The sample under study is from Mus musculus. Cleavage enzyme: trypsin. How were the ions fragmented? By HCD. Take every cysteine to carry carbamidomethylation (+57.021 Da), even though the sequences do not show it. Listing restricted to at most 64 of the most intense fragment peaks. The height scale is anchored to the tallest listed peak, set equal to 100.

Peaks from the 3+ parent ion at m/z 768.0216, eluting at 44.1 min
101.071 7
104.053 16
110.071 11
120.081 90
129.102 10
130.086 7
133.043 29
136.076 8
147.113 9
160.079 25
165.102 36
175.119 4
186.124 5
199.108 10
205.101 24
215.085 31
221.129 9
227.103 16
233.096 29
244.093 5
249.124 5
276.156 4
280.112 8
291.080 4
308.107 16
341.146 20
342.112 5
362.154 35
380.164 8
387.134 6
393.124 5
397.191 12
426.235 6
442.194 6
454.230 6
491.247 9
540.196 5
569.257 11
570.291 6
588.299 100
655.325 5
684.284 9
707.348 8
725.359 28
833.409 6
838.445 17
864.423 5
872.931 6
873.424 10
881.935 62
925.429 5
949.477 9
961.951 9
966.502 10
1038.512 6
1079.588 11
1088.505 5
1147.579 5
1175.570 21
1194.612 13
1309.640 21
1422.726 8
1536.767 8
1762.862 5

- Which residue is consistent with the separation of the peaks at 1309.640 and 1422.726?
  The gap equals 113.086 and corresponds to leucine or isoleucine (L/I), which has a residue mass of 113.084.

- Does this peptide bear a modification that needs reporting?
  Negative.

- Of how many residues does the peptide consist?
  19 residues.

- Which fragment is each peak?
  147.113: y1 +K
276.156: y2 +E
491.247: y4 +SQ
588.299: y5 +P
725.359: y6 +H
838.445: y7 +L
966.502: y8 +Q
1079.588: y9 +L
1194.612: y10 +D
1309.640: y11 +D
655.325: y11++
1422.726: y12 +L
1536.767: y13 +N
833.409: y14++ +E
1762.862: y15 +P
881.935: y15++
961.951: y16++ +C
233.096: b2 +MT
380.164: b3 +F
540.196: b4 +C
129.102: y1-H2O
130.086: y1-NH3
570.291: y5-H2O
707.348: y6-H2O
949.477: y8-NH3
872.931: y15-H2O++
873.424: y15-NH3++
215.085: b2-H2O
362.154: b3-H2O
205.101: a2
199.108: int PE-CO
221.129: int TF-CO
227.103: int PE
244.093: int EN
249.124: int TF
280.112: int FC-CO
308.107: int FC
341.146: int PEN
387.134: int CPE
442.194: int PSQE
454.230: int PENL
569.257: int PENLD
684.284: int PENLDD
101.071: imm(Q)
104.053: imm(M)
110.071: imm(H)
120.081: imm(F)
133.043: imm(C(cam))

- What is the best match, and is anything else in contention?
  MTFCPENLDDLQLHPSQEK 0.99

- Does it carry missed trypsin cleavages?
  Missed sites: 0.